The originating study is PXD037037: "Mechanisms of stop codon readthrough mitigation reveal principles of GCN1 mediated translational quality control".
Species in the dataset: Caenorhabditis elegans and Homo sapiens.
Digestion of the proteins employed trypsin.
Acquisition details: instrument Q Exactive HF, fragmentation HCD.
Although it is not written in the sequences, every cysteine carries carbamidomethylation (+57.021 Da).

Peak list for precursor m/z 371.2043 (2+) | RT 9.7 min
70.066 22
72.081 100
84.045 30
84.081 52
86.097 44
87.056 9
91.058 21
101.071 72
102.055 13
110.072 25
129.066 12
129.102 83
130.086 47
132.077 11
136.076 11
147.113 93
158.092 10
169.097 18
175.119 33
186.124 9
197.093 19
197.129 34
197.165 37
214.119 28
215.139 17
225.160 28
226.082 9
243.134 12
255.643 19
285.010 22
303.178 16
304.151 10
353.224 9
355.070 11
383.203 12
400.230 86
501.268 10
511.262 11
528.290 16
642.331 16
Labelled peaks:
70.066	imm. P
72.081	imm. V
84.045	imm. Q-NH3
87.056	imm. N
101.071	imm. Q
158.092	y1-NH3
175.119	y1
186.124	a2
197.093	b2-NH3
214.119	b2
303.178	y3
383.203	y4-NH3
400.230	y4
511.262	y5-NH3
528.290	y5
642.331	y6
Call: VNQPGAR
Match probability: 99%
Modified residues: none; Molecular formula: C30H52N12O10; Intensity explained: 43%; Bond coverage: 5 of 6; Protein match: Small ribosomal subunit protein uS9m (mrps-9, P34388); Measured neutral mass: 740.394 Da; Stretches of unproven order: G5-A6